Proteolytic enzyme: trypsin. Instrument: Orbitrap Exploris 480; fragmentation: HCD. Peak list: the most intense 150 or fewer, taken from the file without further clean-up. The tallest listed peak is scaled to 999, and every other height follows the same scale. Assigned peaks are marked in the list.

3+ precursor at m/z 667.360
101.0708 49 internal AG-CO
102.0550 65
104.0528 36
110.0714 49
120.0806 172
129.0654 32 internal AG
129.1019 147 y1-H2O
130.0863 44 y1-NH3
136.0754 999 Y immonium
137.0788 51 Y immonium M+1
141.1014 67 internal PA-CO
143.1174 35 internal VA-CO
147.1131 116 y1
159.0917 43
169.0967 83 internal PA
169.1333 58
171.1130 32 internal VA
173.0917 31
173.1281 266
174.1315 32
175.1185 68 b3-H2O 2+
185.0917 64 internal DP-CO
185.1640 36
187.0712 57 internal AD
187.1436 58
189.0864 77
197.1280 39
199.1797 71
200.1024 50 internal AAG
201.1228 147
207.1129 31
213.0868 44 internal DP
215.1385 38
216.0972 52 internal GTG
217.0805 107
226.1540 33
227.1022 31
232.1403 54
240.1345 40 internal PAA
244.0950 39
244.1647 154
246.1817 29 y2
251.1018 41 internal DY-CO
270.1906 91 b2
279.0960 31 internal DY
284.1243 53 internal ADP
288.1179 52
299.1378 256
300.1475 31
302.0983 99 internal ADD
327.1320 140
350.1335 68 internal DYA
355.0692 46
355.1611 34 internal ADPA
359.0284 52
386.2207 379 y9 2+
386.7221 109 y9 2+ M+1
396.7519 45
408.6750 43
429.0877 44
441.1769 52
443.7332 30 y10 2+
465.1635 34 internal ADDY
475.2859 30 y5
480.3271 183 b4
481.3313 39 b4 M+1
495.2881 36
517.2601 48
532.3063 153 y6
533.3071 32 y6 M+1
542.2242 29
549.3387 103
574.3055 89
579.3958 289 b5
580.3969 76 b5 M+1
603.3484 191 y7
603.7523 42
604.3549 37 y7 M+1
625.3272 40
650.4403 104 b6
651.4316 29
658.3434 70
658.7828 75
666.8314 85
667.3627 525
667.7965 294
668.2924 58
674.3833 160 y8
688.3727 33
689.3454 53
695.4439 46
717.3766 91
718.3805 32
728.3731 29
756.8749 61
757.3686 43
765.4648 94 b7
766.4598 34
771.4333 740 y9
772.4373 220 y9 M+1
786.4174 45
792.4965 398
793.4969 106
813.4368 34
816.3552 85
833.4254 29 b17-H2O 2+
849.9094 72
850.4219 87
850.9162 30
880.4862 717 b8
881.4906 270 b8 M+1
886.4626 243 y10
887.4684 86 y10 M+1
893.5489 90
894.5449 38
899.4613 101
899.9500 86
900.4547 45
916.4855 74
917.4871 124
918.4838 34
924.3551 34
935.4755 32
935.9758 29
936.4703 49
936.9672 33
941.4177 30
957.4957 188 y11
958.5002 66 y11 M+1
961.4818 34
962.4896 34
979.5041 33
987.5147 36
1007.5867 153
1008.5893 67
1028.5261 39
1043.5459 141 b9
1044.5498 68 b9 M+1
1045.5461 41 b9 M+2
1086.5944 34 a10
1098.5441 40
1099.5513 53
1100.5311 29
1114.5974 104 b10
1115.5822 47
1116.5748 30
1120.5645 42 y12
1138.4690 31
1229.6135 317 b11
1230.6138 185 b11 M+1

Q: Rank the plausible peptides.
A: RIPIVADDYADPAAGTGAVK
How sure: 0.90
Looks chimeric with: YYNTPPAIAVPK [z=2] - y2 244.1647; b2 327.1320; b3 441.1769; b4 542.2242; y7 695.4439; y8 792.4965; y9 893.5489; y10 1007.5867